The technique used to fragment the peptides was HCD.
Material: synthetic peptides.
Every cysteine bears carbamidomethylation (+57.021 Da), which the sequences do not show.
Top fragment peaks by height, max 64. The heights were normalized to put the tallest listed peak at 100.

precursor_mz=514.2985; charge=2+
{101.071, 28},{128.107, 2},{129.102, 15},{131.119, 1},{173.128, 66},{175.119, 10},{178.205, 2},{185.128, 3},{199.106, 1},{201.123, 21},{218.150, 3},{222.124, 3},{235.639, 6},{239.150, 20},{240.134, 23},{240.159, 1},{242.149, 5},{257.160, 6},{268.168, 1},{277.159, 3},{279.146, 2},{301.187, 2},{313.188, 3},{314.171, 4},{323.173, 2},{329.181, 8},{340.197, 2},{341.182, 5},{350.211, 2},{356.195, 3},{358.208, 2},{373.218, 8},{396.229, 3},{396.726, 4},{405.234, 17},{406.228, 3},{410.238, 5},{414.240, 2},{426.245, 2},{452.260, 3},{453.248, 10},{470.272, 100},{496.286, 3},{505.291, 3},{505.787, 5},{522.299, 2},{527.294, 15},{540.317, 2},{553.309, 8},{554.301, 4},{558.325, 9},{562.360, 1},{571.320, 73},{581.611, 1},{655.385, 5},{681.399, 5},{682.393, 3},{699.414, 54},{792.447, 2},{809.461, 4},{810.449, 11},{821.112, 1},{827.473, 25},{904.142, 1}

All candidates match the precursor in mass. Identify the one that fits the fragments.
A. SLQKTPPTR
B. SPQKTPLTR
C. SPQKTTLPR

A, peptide SLQKTPPTR. Per candidate, the matched b and y ions number 12 for A, 1 for B and 1 for C.

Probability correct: 99%
Explained peaks: 101.071 immonium Q; 173.128 a2; 175.119 y1; 199.106 internal TP; 201.123 b2; 235.639 y4++; 242.149 internal LQ; 257.160 internal QK; 277.159 y5-H2O++; 301.187 a3; 329.181 b3; 340.197 internal QKT-H2O; 350.211 y6++; 356.195 y3-NH3; 358.208 internal QKT; 373.218 y3; 405.234 y7-H2O++; 414.240 y7++; 452.260 y4-H2O; 453.248 y4-NH3; 470.272 y4; 505.291 parent-H2O++; 505.787 parent-NH3++; 540.317 b5-H2O; 553.309 y5-H2O; 558.325 b5; 571.320 y5; 681.399 y6-H2O; 682.393 y6-NH3; 699.414 y6; 809.461 y7-H2O; 810.449 y7-NH3; 827.473 y7